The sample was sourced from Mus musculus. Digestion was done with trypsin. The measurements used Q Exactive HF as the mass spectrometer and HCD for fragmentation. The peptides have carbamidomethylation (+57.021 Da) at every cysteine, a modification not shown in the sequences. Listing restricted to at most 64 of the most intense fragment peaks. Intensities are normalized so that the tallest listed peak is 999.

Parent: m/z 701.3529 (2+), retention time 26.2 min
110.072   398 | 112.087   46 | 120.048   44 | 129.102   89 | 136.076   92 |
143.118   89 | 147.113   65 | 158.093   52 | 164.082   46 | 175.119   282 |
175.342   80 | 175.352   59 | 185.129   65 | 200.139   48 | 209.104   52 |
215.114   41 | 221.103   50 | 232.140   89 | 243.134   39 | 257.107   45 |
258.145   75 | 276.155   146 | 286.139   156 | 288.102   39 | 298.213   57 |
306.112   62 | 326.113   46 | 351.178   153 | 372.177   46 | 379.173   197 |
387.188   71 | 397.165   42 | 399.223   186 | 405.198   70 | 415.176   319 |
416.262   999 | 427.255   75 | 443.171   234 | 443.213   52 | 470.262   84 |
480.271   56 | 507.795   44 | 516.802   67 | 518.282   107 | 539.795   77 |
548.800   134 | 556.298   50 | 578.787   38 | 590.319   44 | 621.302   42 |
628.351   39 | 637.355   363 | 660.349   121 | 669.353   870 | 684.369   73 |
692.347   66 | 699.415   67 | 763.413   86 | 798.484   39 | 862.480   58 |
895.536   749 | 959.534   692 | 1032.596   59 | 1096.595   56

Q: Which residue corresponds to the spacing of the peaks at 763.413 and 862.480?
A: Taking the difference yields 99.067, in agreement with valine (V), residue mass 99.068.

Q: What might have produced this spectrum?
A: ASM(+15.99)HPVTAM(+15.99)LVGR (prob. 0.99)

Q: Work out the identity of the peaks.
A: 669.35 (p-CH4SO++) | 895.54 (y9-CH4SO+) | 959.53 (y9+) | 110.07 (imm. H) | 415.18 (a4+) | 175.12 (y1+) | 443.17 (b4+) | 379.17 (b4-CH4SO+) | 548.80 (y10++) | 232.14 (y2+) | 763.41 (y7+) | 539.80 (y10-H2O++) | 516.80 (y10-CH4SO++) | 699.42 (y7-CH4SO+) | 692.35 (p-H2O++) | 306.11 (b3+) | 1032.60 (y10-CH4SO+) | 862.48 (y8+) | 1096.60 (y10+) | 480.27 (y9++) | 158.09 (y1-NH3+) | 112.09 (imm. R-NH3) | 215.11 (y2-NH3+) | 798.48 (y8-CH4SO+) | 288.10 (b3-H2O+)